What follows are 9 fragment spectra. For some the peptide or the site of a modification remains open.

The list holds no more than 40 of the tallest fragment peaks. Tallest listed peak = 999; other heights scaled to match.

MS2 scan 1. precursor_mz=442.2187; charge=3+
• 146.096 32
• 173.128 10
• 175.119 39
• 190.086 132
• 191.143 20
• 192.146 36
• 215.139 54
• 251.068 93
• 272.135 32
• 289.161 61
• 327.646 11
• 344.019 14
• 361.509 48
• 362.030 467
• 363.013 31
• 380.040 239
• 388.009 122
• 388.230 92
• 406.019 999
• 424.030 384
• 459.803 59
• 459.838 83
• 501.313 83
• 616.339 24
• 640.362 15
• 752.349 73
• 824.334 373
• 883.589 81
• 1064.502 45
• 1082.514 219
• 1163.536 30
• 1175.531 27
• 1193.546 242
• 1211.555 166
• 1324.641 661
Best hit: LESLVEDLVNR with a calcium ion in place of two protons (+37.947 Da); the site is not settled
Probability: 90%
Not ruled out: none found
Peak identities: 175.12 = y1; 215.14 = a2; 272.14 = y2-NH3; 289.16 = y2; 361.51 = y9^3+; 388.23 = y3; 501.31 = y4; 616.34 = y5; 824.33 = b7; 1064.50 = y9-H2O; 1082.51 = y9; 1193.55 = y10-H2O; 1211.56 = y10; 1324.64 = p

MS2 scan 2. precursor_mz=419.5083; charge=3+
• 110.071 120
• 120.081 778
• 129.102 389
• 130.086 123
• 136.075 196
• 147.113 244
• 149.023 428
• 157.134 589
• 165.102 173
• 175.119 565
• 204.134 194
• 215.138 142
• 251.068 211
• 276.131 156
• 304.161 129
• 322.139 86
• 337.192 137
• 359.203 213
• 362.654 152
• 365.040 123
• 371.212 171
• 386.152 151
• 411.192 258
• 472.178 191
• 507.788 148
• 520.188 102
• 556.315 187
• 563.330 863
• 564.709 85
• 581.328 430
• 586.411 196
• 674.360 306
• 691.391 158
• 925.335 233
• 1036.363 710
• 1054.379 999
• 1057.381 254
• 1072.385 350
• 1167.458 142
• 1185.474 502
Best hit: ALEGDAEWEAK + a calcium ion in place of two protons (+37.947 Da) (site open)
Probability: 90%
Not ruled out: none found
Peak identities: 129.10 = y1-H2O; 130.09 = y1-NH3; 147.11 = y1; 157.13 = a2; 386.15 = y6^2+; 472.18 = y8^2+; 925.34 = y8-H2O; 1054.38 = y9-H2O; 1072.39 = y9; 1167.46 = y10-H2O; 1185.47 = y10

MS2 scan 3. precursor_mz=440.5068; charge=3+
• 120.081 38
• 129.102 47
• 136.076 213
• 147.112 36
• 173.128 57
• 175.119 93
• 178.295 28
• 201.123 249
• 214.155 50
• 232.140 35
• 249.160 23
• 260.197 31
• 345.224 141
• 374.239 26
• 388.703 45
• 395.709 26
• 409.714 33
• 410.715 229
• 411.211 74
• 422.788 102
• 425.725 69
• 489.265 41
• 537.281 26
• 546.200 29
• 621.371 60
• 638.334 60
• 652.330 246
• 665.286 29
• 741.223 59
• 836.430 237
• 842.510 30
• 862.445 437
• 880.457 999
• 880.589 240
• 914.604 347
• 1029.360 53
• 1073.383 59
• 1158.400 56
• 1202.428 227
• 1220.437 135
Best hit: VEETEDADAFR plus a calcium ion in place of two protons (+37.947 Da), site not determined
Probability: 30%
Not ruled out: none found
Peak identities: 120.08 = immonium F; 175.12 = y1; 201.12 = a2; 546.20 = y4; 1073.38 = y9-H2O; 1202.43 = y10-H2O; 1220.44 = y10

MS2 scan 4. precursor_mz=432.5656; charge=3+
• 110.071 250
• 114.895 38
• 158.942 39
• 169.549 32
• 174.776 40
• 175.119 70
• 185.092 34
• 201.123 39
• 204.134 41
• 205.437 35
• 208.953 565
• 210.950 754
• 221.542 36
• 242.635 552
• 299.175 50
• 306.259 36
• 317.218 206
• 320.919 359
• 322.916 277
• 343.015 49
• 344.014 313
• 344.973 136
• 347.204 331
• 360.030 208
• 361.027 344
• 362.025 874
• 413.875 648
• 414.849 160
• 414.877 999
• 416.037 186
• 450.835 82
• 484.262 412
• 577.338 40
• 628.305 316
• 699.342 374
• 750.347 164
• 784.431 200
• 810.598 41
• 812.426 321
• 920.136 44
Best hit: ARVE[+57.0215]DALHATR
Probability: 35%
Not ruled out: ARVED[+57.0215]ALHATR (25%)
Peak identities for the first candidate: 110.07 = immonium H; 175.12 = y1; 242.64 = y4^2+; 299.18 = y5^2+; 347.20 = y3; 484.26 = y4; 628.31 = b5; 699.34 = b6; 784.43 = a7; 812.43 = b7

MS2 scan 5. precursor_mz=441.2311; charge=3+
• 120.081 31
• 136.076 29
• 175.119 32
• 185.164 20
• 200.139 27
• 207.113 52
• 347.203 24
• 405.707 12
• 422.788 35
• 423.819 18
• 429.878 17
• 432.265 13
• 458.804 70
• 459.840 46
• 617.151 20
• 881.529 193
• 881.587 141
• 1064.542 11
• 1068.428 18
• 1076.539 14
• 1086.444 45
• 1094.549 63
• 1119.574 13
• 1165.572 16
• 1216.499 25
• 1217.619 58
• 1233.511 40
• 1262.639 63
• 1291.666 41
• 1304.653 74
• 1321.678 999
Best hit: none found

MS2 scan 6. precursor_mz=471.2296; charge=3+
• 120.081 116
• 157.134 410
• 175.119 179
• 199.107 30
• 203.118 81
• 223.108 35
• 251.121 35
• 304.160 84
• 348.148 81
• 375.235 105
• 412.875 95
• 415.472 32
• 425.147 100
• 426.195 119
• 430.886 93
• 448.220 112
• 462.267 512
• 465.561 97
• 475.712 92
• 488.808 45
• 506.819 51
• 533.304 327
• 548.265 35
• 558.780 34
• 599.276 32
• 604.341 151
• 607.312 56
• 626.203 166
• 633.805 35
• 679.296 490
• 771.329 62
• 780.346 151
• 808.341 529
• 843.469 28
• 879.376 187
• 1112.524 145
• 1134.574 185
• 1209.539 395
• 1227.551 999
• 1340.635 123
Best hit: AIDLIDEAASSIR, carrying a calcium ion in place of two protons (+37.947 Da) at an undetermined site
Probability: 90%
Not ruled out: none found
Peak identities: 157.13 = a2; 175.12 = y1; 375.24 = y3; 462.27 = y4; 533.30 = y5; 604.34 = y6; 679.30 = b6; 780.35 = a7; 808.34 = b7; 879.38 = b8; 1112.52 = y10; 1209.54 = y11-H2O; 1227.55 = y11; 1340.64 = y12

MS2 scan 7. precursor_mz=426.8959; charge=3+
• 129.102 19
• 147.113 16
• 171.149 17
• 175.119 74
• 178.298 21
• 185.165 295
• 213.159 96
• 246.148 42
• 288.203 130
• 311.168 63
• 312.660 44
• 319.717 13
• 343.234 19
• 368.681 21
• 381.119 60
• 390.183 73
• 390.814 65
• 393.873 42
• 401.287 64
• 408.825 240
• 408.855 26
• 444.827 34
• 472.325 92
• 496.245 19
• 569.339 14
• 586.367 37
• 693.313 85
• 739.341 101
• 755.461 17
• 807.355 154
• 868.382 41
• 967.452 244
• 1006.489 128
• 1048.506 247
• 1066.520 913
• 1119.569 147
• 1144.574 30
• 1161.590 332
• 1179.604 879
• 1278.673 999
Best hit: VLVVEDNALLR and a calcium ion in place of two protons (+37.947 Da), position not fixed by the fragments
Probability: 90%
Not ruled out: none found
Peak identities: 175.12 = y1; 185.17 = a2; 213.16 = b2; 288.20 = y2; 393.87 = y10^3+; 401.29 = y3; 472.33 = y4; 569.34 = y5-NH3; 586.37 = y5; 693.31 = b6; 739.34 = y6; 807.36 = b7; 868.38 = y7; 967.45 = y8; 1048.51 = y9-H2O; 1066.52 = y9; 1161.59 = y10-H2O; 1179.60 = y10; 1278.67 = p

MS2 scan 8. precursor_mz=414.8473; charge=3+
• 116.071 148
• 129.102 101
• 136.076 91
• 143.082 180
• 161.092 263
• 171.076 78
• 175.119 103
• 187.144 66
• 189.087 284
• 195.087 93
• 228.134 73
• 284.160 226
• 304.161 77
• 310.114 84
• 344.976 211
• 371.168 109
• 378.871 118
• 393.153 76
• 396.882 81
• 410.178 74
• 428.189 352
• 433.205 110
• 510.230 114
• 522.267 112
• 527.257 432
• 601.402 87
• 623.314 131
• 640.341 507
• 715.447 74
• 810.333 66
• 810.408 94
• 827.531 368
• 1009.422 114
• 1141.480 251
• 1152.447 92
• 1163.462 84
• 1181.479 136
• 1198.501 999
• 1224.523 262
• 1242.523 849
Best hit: TNELKADEER with a calcium ion in place of two protons (+37.947 Da) (unlocalised)
Probability: 65%
Not ruled out: none found
Peak identities: 175.12 = y1; 304.16 = y2; 433.21 = y3; 810.33 = b7; 1009.42 = y8-H2O; 1141.48 = y9; 1242.52 = p

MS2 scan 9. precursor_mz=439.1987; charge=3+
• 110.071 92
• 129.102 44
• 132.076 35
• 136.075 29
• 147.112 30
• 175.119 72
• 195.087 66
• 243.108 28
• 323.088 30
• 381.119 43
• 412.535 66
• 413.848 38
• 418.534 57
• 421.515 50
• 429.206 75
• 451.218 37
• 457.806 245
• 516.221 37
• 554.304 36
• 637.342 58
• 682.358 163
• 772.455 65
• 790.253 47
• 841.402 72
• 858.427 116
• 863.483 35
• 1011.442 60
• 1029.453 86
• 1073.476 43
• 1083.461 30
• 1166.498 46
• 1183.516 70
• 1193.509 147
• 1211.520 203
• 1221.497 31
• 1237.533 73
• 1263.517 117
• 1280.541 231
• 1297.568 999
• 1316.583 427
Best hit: none found

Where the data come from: Protease for the digest: trypsin. Spectra were acquired on Orbitrap Fusion Lumos. Fragment m/z values are singly charged equivalents where a charge could be assigned, and as recorded otherwise.